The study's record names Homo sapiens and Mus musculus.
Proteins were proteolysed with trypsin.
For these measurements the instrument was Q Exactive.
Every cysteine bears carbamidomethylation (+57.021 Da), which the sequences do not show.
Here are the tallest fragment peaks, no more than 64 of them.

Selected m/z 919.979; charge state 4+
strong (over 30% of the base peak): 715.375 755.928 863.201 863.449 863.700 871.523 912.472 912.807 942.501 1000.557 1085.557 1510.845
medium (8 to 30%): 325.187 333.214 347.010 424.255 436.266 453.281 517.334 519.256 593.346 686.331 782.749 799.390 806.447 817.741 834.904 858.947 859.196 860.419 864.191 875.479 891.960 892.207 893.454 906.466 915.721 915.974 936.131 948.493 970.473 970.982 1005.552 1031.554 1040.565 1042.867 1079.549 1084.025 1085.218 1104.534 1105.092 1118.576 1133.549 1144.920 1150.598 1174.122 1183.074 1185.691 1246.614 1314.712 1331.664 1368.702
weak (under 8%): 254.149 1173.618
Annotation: y_3 (333.214), y_5 (517.334), y_9 (871.523), y_9 2+ (436.266), y_10 (1000.557), y_12 (1185.691), y_12 2+ (593.346), y_13 (1314.712), y_15 (1510.845), y_15 2+ (755.928), y_16 2+ (806.447), y_20 2+ (1040.565), y_21 2+ (1105.092), y_22 2+ (1173.618), y_22 3+ (782.749), y_25 3+ (912.472), y_30 3+ (1085.218), y_32 3+ (1150.598), y_32 4+ (863.201), b_3 (325.187), b_4 (424.255), b_9 (942.501), b_12 (1331.664), b_14 2+ (799.390), b_15 2+ (834.904), b_19 2+ (1084.025), b_22 2+ (1246.614), b_25 3+ (936.131), y_20-H2O 2+ (1031.554), p-NH3 4+ (915.721), PVG internal (254.149), PVGAK internal (453.281), y_32 4+ 13C (863.449), y_32 4+ 13C2 (863.700), y_25 3+ 13C (912.807), p-NH3 4+ 13C (915.974), y_30 3+ 13C (1085.557), y_22 2+ 13C (1174.122)
Candidate peptides:
* LNPVGAKFDPYEHEALFHTPVEGKEPGTVALVSK, strong
Modifications: none | Molecular formula: C169H258N42O50 | Calculated mass: 3675.8937 Da | Cleavages seen: 16 of 33 | Organism: Homo sapiens | Observed mass: 3675.887 Da